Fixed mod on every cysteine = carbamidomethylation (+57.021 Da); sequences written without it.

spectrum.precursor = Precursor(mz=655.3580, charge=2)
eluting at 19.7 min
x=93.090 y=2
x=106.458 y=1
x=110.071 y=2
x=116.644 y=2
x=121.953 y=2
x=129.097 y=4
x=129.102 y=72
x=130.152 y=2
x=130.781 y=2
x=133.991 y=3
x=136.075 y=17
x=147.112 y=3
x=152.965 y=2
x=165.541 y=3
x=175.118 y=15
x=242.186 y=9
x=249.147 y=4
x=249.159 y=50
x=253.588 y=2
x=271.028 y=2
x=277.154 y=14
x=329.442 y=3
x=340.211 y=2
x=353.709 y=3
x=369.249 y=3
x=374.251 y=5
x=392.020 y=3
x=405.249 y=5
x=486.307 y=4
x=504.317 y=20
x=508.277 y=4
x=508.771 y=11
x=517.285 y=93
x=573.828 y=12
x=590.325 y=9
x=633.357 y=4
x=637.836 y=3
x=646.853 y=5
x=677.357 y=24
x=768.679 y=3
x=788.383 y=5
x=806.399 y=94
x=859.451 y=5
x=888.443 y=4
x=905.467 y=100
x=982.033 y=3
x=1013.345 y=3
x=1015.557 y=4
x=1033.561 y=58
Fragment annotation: 136.08 -> imm. Y; 175.12 -> y1+; 242.19 -> int IK; 249.16 -> a2+; 277.15 -> b2+; 374.25 -> y3+; 405.25 -> b3+; 486.31 -> b4-H2O+; 504.32 -> b4+; 508.28 -> y9-H2O++; 508.77 -> y9-NH3++; 517.29 -> y9++; 573.83 -> y10++; 590.33 -> y5+; 633.36 -> b5+; 677.36 -> y6+; 788.38 -> y7-H2O+; 806.40 -> y7+; 888.44 -> y8-NH3+; 905.47 -> y8+; 1015.56 -> y9-H2O+; 1033.56 -> y9+
Potential peptides:
1. YIKVESSEAKR (0.99)
Intensity explained: 80% | Bonds covered: 8 of 10 | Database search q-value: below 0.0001 | Measured neutral mass: 1308.701 Da | Order not fixed by the main ion series: S7-E8, A9-K10

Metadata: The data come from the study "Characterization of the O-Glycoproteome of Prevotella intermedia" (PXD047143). Sample origin: Prevotella intermedia ATCC 25611 = DSM 20706. Sample details: strain: ATCC 25611. The proteins were cleaved with trypsin. Mass spectrometer: Orbitrap Fusion Lumos.